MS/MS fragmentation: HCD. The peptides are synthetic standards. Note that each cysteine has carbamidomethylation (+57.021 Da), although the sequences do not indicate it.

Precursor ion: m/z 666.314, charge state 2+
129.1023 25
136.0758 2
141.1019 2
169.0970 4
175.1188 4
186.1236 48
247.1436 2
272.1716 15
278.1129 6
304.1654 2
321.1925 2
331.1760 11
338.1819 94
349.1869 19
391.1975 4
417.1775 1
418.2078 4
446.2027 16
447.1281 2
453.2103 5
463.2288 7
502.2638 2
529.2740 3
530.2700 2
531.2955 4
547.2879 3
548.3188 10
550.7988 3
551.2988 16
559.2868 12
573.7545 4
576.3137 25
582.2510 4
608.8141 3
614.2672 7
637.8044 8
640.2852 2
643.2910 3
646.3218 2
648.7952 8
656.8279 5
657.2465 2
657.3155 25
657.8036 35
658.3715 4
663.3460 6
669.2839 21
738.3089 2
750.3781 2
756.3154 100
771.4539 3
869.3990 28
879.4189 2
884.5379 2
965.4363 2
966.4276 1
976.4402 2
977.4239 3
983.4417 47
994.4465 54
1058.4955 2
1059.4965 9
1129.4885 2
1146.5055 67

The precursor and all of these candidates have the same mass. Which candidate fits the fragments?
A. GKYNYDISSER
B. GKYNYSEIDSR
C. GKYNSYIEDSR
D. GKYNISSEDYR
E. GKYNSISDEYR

Candidate D, GKYNISSEDYR. Count the b and y ions that match: 11 for A, 9 for B, 9 for C, 19 for D and 15 for E.

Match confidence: 99%
Ions assigned: 136.0758 (Y immonium), 169.0970 (b2-NH3), 175.1188 (y1), 186.1236 (b2), 278.1129 (int(YN)), 321.1925 (a3), 331.1760 (b3-H2O), 338.1819 (y2), 349.1869 (b3), 391.1975 (int(YNI)), 446.2027 (b4-NH3), 453.2103 (y3), 463.2288 (b4), 548.3188 (a5), 559.2868 (b5-NH3), 573.7545 (y9(2+)), 576.3137 (b5), 582.2510 (y4), 637.8044 (y10(2+)), 646.3218 (b6-NH3), 657.3155 (prec-H2O(2+)), 657.8036 (prec-NH3(2+)), 663.3460 (b6), 669.2839 (y5), 738.3089 (y6-H2O), 750.3781 (b7), 756.3154 (y6), 869.3990 (y7), 879.4189 (b8), 965.4363 (y8-H2O), 976.4402 (b9-H2O), 977.4239 (b9-NH3), 983.4417 (y8), 994.4465 (b9), 1129.4885 (y9-NH3), 1146.5055 (y9)